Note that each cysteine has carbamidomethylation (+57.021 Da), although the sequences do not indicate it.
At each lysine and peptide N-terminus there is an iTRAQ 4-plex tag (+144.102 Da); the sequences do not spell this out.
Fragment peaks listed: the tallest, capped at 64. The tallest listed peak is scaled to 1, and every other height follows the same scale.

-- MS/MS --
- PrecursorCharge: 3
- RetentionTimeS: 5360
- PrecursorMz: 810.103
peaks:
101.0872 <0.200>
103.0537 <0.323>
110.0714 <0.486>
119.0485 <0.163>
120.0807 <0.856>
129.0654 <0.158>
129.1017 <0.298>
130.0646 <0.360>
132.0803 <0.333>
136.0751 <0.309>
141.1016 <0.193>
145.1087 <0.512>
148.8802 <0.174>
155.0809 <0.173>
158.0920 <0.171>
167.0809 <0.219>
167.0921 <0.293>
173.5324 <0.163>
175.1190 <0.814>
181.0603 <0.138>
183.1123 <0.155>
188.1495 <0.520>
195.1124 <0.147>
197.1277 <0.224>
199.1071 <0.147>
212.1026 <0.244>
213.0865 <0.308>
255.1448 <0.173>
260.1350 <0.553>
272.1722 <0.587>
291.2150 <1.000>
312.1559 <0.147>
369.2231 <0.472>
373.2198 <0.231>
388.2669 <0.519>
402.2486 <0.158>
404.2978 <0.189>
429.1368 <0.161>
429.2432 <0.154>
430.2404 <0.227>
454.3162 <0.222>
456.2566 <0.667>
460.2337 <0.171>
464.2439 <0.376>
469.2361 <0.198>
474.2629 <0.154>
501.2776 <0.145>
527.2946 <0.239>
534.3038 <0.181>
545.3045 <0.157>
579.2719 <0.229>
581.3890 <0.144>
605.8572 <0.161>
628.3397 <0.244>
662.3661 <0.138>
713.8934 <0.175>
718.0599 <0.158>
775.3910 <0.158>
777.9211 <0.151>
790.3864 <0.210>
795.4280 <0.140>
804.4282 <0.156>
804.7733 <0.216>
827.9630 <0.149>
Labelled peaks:
- 175.1190: y1
- 272.1722: y2
- 369.2231: y3
- 605.8572: y10^2+
- 713.8934: y12^2+
- 777.9211: y13^2+
- 260.1350: b1
- 373.2198: b2
- 474.2629: b3
- 545.3045: b4
- 775.3910: b6
- 158.0920: y1-NH3
- 255.1448: y2-NH3
- 795.4280: y6-NH3
- 456.2566: b3-H2O
- 527.2946: b4-H2O
- 628.3397: b5-H2O
- 804.4282: precursor-NH3^3+
- 145.1087: intact tag
Call: DLTATEVQSETALLTWRPPR (confidence 0.99)
Elemental formula: C104[13C]3H174N29[15N]O34
Calculated mass: 2427.2880 Da
Intensity explained: 34%
Bonds covered: 11 of 19
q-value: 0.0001
Organism: Homo sapiens
Precursor neutral mass: 2427.287 Da
Order not shown by the fragments: T5-E6, S9-E10, T11-R17

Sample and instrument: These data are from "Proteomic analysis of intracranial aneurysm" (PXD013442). Sample organism: Homo sapiens. The sample: material: brain vessel tissue; groups in itraq mix: control and three intracranial aneurysm subgroups (pooled). Enzymatic digestion was performed using trypsin. Fragmentation by HCD; spectra measured on LTQ Orbitrap.